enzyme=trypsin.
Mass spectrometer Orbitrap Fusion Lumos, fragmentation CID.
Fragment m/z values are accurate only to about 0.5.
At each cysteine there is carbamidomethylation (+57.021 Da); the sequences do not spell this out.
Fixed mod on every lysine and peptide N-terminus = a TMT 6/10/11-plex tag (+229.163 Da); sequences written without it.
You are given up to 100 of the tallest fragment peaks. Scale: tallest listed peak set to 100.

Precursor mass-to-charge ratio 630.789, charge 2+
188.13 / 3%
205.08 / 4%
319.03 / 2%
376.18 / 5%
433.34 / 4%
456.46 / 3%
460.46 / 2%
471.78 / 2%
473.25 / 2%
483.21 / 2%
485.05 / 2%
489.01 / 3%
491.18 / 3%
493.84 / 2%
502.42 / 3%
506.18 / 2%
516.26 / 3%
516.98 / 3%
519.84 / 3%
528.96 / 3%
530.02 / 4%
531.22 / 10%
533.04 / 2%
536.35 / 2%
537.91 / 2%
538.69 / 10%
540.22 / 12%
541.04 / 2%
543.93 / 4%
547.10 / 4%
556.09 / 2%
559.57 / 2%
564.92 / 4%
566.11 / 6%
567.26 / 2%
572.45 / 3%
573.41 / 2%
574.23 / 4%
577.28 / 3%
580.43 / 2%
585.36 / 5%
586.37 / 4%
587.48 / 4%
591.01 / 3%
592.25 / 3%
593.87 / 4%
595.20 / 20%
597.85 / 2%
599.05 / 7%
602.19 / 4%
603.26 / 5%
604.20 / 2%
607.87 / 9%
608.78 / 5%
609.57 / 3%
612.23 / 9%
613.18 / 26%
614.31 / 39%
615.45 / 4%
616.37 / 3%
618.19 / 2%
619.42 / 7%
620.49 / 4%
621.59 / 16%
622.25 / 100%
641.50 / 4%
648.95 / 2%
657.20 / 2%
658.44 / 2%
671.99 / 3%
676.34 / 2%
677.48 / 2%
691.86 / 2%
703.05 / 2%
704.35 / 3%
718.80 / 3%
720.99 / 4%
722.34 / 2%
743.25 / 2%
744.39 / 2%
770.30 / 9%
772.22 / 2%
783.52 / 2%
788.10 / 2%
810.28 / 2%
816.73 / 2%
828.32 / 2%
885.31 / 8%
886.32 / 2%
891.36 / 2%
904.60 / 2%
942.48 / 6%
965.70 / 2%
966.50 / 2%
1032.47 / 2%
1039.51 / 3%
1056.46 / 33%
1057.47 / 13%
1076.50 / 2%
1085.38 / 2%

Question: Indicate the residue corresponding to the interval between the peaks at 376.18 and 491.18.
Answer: The two peaks differ by 115.00; this matches aspartate (D), residue mass 115.03.

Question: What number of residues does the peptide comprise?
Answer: 8 residues.

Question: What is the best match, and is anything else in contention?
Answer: FYTEDGNW, firm

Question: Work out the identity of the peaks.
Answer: [(205.08, "y1"), (319.03, "y2"), (376.18, "y3"), (491.18, "y4"), (540.22, "b2"), (541.04, "b2 M+1"), (602.19, "y5-H2O"), (613.18, "a3"), (621.59, "precursor-H2O++"), (770.30, "b4"), (885.31, "b5"), (886.32, "b5 M+1"), (942.48, "b6"), (1056.46, "b7"), (1057.47, "b7 M+1")]